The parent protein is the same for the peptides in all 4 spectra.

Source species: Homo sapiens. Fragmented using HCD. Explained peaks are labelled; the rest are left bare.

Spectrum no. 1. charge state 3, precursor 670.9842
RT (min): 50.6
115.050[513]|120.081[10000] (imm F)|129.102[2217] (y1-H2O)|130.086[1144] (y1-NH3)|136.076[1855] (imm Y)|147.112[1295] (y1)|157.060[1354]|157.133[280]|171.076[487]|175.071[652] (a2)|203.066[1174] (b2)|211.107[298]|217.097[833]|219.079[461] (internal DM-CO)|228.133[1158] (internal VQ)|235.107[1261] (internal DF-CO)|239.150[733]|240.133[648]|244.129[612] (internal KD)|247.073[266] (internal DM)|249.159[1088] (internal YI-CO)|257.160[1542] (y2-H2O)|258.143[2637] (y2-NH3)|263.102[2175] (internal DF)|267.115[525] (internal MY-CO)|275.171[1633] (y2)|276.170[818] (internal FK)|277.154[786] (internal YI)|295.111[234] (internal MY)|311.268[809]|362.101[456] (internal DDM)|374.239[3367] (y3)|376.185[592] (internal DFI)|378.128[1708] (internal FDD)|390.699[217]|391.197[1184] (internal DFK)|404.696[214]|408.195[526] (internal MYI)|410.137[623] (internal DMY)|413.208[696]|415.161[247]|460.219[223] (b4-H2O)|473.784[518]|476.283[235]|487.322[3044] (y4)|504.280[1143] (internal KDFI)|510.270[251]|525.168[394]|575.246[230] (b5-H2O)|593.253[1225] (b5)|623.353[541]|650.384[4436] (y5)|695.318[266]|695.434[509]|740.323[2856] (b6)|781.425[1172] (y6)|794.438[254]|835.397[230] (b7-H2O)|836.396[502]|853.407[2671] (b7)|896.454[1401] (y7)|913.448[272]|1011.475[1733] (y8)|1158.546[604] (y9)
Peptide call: SDFKDFIFDDMYIVQK [very high, 99%]

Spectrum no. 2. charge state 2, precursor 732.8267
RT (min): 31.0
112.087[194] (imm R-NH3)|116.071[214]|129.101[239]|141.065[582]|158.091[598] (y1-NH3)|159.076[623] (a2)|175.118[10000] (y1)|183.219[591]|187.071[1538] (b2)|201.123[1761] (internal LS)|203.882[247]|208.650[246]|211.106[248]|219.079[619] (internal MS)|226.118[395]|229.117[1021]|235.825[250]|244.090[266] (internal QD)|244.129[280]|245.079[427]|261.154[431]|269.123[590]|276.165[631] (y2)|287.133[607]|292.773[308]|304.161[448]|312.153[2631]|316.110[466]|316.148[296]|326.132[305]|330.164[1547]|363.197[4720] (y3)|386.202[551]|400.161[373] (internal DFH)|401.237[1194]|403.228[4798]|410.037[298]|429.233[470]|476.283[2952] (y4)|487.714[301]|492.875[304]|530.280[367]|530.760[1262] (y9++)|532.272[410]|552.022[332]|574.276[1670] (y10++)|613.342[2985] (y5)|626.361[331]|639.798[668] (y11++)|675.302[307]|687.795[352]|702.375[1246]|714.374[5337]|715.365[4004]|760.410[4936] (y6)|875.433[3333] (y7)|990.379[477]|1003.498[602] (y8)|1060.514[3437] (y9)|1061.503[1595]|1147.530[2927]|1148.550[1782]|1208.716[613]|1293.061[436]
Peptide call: GEMSGQDFHLSTR [very high, 99%]

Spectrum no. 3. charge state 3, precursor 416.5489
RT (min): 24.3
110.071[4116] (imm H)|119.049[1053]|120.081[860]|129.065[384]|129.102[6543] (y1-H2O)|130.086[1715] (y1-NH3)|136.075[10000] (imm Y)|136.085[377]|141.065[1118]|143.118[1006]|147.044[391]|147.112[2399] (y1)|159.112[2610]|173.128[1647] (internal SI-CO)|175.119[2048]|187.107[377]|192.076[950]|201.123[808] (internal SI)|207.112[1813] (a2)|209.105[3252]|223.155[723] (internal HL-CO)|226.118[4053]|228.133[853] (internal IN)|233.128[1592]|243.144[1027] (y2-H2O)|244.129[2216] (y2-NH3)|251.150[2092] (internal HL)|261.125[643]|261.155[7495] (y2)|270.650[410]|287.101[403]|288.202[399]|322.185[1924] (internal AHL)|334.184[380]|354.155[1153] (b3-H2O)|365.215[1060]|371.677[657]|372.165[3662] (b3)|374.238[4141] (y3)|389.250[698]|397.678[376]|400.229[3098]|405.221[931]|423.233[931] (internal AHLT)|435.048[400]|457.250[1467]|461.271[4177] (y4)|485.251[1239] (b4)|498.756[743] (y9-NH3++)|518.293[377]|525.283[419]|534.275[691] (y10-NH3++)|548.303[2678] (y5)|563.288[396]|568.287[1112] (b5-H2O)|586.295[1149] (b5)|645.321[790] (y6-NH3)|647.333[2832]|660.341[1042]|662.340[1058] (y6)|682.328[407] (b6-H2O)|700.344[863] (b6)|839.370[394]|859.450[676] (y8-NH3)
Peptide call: YAHLTNSSINK [very high, 99%]

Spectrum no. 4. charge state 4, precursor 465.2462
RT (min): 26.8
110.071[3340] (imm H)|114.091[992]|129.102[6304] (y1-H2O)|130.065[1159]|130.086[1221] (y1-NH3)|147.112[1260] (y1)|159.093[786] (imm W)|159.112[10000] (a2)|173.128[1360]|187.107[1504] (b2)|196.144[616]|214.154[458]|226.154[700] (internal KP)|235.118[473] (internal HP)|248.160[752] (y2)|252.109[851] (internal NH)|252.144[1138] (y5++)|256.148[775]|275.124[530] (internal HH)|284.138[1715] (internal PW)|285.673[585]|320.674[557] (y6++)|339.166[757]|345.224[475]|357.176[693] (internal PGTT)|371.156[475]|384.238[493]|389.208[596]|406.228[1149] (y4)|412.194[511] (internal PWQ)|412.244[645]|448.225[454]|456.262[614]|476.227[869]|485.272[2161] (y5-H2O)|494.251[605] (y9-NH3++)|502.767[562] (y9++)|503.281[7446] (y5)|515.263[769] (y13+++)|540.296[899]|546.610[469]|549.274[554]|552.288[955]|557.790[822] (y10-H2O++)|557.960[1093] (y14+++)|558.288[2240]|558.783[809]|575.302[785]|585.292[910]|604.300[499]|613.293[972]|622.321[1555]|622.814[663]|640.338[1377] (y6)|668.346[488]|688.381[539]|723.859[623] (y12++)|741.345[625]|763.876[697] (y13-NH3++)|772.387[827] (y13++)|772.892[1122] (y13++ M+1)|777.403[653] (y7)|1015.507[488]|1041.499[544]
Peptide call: SVKPWQQLNHHPGTTK [very high, 99%]

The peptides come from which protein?
Probable tubulin polyglutamylase TTLL2 (TTLL2, Q9BWV7).

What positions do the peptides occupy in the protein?
SVKPWQQLNHHPGTTK (137-152), SDFKDFIFDDMYIVQK (226-241), YAHLTNSSINK (294-304), GEMSGQDFHLSTR (490-502).

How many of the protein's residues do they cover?
Covered: 56 of 592 residues = 9%.